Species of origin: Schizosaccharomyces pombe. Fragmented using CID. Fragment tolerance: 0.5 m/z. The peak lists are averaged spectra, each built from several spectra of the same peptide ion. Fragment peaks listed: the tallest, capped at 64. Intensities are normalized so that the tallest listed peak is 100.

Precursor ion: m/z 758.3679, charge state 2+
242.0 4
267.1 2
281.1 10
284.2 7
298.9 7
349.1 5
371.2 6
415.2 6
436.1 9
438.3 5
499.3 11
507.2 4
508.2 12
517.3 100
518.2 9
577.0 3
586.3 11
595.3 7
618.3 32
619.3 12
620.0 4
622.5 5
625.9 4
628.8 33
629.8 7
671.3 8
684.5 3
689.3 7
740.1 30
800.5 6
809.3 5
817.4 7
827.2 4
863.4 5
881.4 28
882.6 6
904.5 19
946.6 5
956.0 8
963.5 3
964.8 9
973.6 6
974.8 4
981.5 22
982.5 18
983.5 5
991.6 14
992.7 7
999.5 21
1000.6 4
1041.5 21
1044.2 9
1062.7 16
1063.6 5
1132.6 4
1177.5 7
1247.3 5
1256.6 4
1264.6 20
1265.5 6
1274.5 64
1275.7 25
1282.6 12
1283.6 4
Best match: QLPDASSQATPADSK
Confidence: near certain
Close rivals: n/a
Mods: none | Bond coverage: 11 of 14 | Protein: Ataxin-2 homolog (ath1, Q9USW1) | Location: 348-362
Peaks accounted for: 349.1 = y3 +DSK, 517.3 = y5 +PA, 618.3 = y6 +T, 689.3 = y7 +A, 817.4 = y8 +Q, 904.5 = y9 +S, 991.6 = y10 +S, 1062.7 = y11 +A, 1177.5 = y12 +D, 1274.5 = y13 +P, 999.5 = b10, 1282.6 = b13 +PAD, 499.3 = y5-18, 800.5 = y8-17, 973.6 = y10-18, 1256.6 = y13-18, 628.8 = y13-18^2+, 436.1 = b4-18, 507.2 = b5-18, 508.2 = b5-17, 595.3 = b6-17, 881.4 = b9-17, 981.5 = b10-18, 1264.6 = b13-18, 671.3 = y7-18 or a7, 518.2 = y5 M+1, 619.3 = y6 M+1, 882.6 = b9-17 M+1, 992.7 = y10 M+1, 1000.6 = b10 M+1, 1063.6 = y11 M+1, 1275.7 = y13 M+1, 1283.6 = b13 M+1